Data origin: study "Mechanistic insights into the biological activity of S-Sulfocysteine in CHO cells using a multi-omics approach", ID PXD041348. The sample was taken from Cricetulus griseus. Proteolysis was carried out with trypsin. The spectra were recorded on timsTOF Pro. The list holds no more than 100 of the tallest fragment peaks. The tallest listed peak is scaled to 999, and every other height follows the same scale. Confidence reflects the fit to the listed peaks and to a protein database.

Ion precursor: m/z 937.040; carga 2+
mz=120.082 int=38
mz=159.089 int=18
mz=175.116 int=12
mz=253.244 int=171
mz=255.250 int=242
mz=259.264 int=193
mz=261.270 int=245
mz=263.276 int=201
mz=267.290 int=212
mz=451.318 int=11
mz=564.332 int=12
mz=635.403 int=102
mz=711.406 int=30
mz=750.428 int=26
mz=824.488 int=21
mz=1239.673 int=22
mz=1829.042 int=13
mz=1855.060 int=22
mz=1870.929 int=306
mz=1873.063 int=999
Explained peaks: y1 +K(tmtpro) (451.318), y3 +PS (635.403), y4 +D (750.428), b3 +(tmtpro)-TSA (564.332), b4 +F (711.406), b5 +L (824.488), p (1873.063), imm. F (120.082), imm. W (159.089)
Sequences that fit:
* (tmtpro)-TSAFLLWDPSK(tmtpro), 90%
Mods: a TMTpro tag on the N-terminus and a TMTpro tag on K11
Monoisotopic mass: 1872.0642 Da
Intensity explained: 43%
Source protein: Flavin reductase (NADPH) (Blvrb, A0A9J7JXS9)
Position in protein: 110-120
Precursor neutral mass: 1872.065 Da
Specificity: one end was not made by the enzyme